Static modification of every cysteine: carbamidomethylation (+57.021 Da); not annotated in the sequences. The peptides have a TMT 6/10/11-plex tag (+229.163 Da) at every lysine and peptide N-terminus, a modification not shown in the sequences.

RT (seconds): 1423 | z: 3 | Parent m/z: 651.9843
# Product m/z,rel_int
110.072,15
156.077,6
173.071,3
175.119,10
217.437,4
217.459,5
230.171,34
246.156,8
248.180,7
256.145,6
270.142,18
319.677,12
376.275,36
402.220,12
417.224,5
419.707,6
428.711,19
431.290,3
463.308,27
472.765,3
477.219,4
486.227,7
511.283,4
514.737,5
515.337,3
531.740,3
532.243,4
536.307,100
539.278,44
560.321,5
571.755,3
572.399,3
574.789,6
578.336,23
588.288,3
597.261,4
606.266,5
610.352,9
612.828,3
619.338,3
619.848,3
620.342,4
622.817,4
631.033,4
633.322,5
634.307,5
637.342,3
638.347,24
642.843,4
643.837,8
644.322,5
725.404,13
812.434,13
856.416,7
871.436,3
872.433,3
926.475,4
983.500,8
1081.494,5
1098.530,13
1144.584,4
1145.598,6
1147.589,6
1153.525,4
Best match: GDHVW[Dioxidation]DGNSFDSK
ID confidence: 90%
Formula: C79[13C]8H126N20[15N]2O29 | Calculated mass: 1952.9270 Da | Precursor mass error: +2.1 ppm | Matched intensity: 59% | Protein match: Peptidylglycine alpha-amidating monooxygenase (Pam, P14925) | Protein positions: 534-546 | Order not fixed by the main ion series: G1-D2
Assignments: 376.275 (y1 +K), 463.308 (y2 +S), 578.336 (y3 +D), 725.404 (y4 +F), 812.434 (y5 +S), 926.475 (y6 +N), 983.500 (y7 +G), 1098.530 (y8 +D), 402.220 (b2 +GD), 539.278 (b3 +H), 270.142 (b3++), 638.347 (b4 +V), 319.677 (b4++), 856.416 (b5 +W[Dioxidation]), 428.711 (b5++), 486.227 (b6++ +D), 514.737 (b7++ +G), 571.755 (b8++ +N), 560.321 (y3-H2O), 1081.494 (y8-NH3), 620.342 (b4-H2O), 419.707 (b5-H2O++), 477.219 (b6-H2O++), 606.266 (b9-H2O++), 511.283 (a3), 610.352 (a4), 110.072 (H immonium), 230.171 (tag ion)

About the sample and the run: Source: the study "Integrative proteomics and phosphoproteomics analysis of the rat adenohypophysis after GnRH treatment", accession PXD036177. Derived from Rattus norvegicus. Sample conditions: material: adenohypophysis; multiplexed conditions: negative control and GnRH (gonadorelin) treated. Protease used: trypsin. The measurements used Q Exactive HF as the mass spectrometer and HCD for fragmentation.